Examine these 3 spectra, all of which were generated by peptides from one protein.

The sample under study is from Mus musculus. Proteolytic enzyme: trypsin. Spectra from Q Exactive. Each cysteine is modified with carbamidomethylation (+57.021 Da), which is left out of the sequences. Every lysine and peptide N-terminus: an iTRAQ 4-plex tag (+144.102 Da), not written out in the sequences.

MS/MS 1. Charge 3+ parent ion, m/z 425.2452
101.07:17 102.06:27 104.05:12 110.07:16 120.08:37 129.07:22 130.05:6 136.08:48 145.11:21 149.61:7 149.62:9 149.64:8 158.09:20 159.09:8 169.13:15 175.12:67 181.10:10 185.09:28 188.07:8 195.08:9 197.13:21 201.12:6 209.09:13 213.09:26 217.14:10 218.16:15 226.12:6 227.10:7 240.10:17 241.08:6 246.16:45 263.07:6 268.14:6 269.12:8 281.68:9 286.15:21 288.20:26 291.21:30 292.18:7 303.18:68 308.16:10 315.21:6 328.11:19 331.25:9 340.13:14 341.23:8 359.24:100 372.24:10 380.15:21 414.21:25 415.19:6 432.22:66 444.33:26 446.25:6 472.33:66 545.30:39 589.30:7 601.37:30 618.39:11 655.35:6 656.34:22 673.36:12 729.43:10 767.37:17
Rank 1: TLIEQIEQR (99%)
Fragment assignments:
101.07 17 Imm-Q
102.06 27 Imm-E
104.05 12 none
110.07 16 none
120.08 37 none
129.07 22 none
130.05 6 none
136.08 48 none
145.11 21 cleaved tag
149.61 7 none
149.62 9 none
149.64 8 none
158.09 20 y1-NH3+
159.09 8 none
169.13 15 none
175.12 67 y1+
181.10 10 none
185.09 28 none
188.07 8 none
195.08 9 none
197.13 21 none
201.12 6 none
209.09 13 none
213.09 26 none
217.14 10 none
218.16 15 a1+
226.12 6 none
227.10 7 none
240.10 17 none
241.08 6 none
246.16 45 b1+
263.07 6 none
268.14 6 y6+++
269.12 8 none
281.68 9 none
286.15 21 y2-NH3+
288.20 26 none
291.21 30 none
292.18 7 none
303.18 68 y2+
308.16 10 none
315.21 6 none
328.11 19 none
331.25 9 a2+
340.13 14 none
341.23 8 b2-H2O+
359.24 100 b2+
372.24 10 none
380.15 21 none
414.21 25 y3-H2O+
415.19 6 y3-NH3+
432.22 66 y3+
444.33 26 a3+
446.25 6 none
472.33 66 b3+
545.30 39 y4+
589.30 7 none
601.37 30 b4+
618.39 11 none
655.35 6 y5-H2O+
656.34 22 y5-NH3+
673.36 12 y5+
729.43 10 b5+
767.37 17 none

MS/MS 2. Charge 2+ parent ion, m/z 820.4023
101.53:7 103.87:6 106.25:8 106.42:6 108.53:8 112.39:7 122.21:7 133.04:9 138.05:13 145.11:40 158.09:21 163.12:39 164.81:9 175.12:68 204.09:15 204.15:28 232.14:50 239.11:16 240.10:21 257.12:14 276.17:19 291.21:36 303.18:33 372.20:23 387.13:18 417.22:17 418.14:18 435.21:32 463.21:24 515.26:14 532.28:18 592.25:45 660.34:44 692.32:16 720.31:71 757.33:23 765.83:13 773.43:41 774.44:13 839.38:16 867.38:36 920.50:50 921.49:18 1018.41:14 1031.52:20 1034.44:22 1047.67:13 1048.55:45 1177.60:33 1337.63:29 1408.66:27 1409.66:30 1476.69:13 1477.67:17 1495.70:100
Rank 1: SACEQFIQQQTR (99%)
Fragment assignments:
101.53 7 none
103.87 6 none
106.25 8 none
106.42 6 none
108.53 8 none
112.39 7 none
122.21 7 none
133.04 9 Imm-C(cam)
138.05 13 none
145.11 40 cleaved tag
158.09 21 y1-NH3+
163.12 39 none
164.81 9 none
175.12 68 y1+
204.09 15 none
204.15 28 a1+
232.14 50 b1+
239.11 16 none
240.10 21 none
257.12 14 internal-QQ
276.17 19 y2+
291.21 36 none
303.18 33 b2+
372.20 23 none
387.13 18 none
417.22 17 none
418.14 18 internal-CEQ
435.21 32 a3+
463.21 24 b3+
515.26 14 y4-NH3+
532.28 18 y4+
592.25 45 b4+
660.34 44 y5+
692.32 16 a5+
720.31 71 b5+
757.33 23 none
765.83 13 none
773.43 41 y6+
774.44 13 none
839.38 16 a6+
867.38 36 b6+
920.50 50 y7+
921.49 18 none
1018.41 14 none
1031.52 20 y8-NH3+
1034.44 22 none
1047.67 13 none
1048.55 45 y8+
1177.60 33 y9+
1337.63 29 y10+
1408.66 27 y11+
1409.66 30 y11+ isotope
1476.69 13 none
1477.67 17 none
1495.70 100 none

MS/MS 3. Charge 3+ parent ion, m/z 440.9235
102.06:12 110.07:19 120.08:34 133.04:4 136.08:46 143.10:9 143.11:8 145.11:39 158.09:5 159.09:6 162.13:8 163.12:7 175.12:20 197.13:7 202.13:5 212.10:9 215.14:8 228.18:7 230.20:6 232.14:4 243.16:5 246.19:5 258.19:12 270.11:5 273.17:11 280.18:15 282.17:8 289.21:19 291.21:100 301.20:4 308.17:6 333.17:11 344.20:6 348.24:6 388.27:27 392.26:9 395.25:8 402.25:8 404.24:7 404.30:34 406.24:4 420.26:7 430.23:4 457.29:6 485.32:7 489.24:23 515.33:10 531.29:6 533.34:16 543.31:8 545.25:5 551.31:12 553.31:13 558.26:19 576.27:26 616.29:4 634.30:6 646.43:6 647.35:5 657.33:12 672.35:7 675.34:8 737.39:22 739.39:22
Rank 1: QTDSVLELK (99%)
Fragment assignments:
102.06 12 Imm-E
110.07 19 none
120.08 34 none
133.04 4 none
136.08 46 none
143.10 9 none
143.11 8 none
145.11 39 cleaved tag
158.09 5 none
159.09 6 none
162.13 8 none
163.12 7 none
175.12 20 none
197.13 7 none
202.13 5 none
212.10 9 none
215.14 8 none
228.18 7 none
230.20 6 none
232.14 4 none
243.16 5 none
246.19 5 none
258.19 12 none
270.11 5 none
273.17 11 b1+
280.18 15 none
282.17 8 none
289.21 19 none
291.21 100 y1+
301.20 4 none
308.17 6 none
333.17 11 none
344.20 6 none
348.24 6 none
388.27 27 none
392.26 9 none
395.25 8 none
402.25 8 none
404.24 7 none
404.30 34 y2+
406.24 4 none
420.26 7 none
430.23 4 none
457.29 6 none
485.32 7 none
489.24 23 b3+
515.33 10 y3-H2O+
531.29 6 none
533.34 16 y3+
543.31 8 none
545.25 5 none
551.31 12 none
553.31 13 none
558.26 19 b4-H2O+
576.27 26 b4+
616.29 4 none
634.30 6 none
646.43 6 y4+
647.35 5 a5+
657.33 12 b5-H2O+
672.35 7 none
675.34 8 b5+
737.39 22 none
739.39 22 none

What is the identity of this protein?
Conserved oligomeric Golgi complex subunit 3 (Cog3, Q8CI04).

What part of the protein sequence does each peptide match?
QTDSVLELK (31-39), TLIEQIEQR (301-309), SACEQFIQQQTR (687-698).

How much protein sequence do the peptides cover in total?
30 of the 820 residues, or 4%.